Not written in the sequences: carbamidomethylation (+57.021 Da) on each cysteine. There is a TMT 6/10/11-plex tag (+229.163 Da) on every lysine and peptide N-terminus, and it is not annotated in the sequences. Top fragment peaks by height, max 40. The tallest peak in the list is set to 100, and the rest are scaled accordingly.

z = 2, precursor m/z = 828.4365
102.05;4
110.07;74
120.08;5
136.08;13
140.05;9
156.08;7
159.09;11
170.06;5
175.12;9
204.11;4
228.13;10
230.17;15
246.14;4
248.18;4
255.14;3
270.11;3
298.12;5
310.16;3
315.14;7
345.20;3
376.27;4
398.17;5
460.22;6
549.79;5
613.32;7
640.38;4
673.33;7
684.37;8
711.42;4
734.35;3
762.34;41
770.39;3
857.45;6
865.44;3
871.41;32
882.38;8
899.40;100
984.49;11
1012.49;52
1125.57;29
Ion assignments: 246.14: y(2) +QV | 345.20: b(1) +D | 460.22: b(2) +D | 762.34: b(5) +STN | 899.40: b(6) +H | 1012.49: b(7) +L | 1125.57: b(8) +L | 228.13: y(2)-H2O | 882.38: b(6)-NH3 | 734.35: a(5) | 871.41: a(6) | 984.49: a(7) | 315.14: int WQ | 110.07: immonium H | 159.09: immonium W | 230.17: cleaved tag
Best hit: DDSTNHLLVWQV
Conf.: 99%
Next best: none
Matched intensity: 76% | Bonds covered: 7 of 11 | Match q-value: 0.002 | Protein: DH domain-containing protein (NEMVEDRAFT_v1g94893, A7RVX0) | Residues: 995-1006

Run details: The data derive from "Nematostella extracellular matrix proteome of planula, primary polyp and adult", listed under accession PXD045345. This sample is of Nematostella vectensis origin. Recorded for this sample: material: decellularized mesoglea (extracellular matrix). Proteolysis was carried out with trypsin. MS instrument: Q Exactive.